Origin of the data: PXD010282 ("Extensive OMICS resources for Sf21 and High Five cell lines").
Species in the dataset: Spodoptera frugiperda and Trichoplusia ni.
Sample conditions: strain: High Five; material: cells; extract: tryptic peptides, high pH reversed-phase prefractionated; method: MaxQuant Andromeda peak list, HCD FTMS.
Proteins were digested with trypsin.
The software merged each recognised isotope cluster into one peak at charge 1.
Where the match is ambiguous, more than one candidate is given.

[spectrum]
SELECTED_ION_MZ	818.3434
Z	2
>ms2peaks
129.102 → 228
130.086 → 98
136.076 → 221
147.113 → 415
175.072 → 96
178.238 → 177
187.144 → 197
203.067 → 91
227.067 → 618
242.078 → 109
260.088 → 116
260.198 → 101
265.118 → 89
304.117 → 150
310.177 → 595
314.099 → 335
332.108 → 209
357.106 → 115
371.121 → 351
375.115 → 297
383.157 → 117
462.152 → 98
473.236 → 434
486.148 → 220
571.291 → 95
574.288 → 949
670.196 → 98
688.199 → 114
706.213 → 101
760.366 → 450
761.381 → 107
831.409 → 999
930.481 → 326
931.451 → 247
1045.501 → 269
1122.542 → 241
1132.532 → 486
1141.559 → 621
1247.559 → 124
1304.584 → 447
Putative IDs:
1. [Acetyl]-SDSGDSDVAWTYYK [almost certain]
Chemical formula: C72H98N16O28 | Mass error: -0.9 ppm | Intensity explained: 80% | Cleavages seen: 11 of 13 | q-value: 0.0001 | Neutral mass: 1634.672 Da | Order not shown by the fragments: S1-S3
Peak assignments: 129.102 is y1-H2O, 130.086 is y1-NH3, 136.076 is imm(Y), 147.113 is y1, 175.072 is int DS-CO, 203.067 is int DS, 227.067 is b2-H2O, 242.078 is int DSG-H2O, 260.088 is int DSG, 265.118 is int TY, 304.117 is a3, 310.177 is y2, 314.099 is b3-H2O, 332.108 is b3, 371.121 is b4-H2O, 375.115 is int DSGD, 473.236 is y3, 486.148 is b5-H2O, 574.288 is y4, 688.199 is b7-H2O, 706.213 is b7, 760.366 is y5, 831.409 is y6, 930.481 is y7, 1045.501 is y8, 1132.532 is y9, 1247.559 is y10, 1304.584 is y11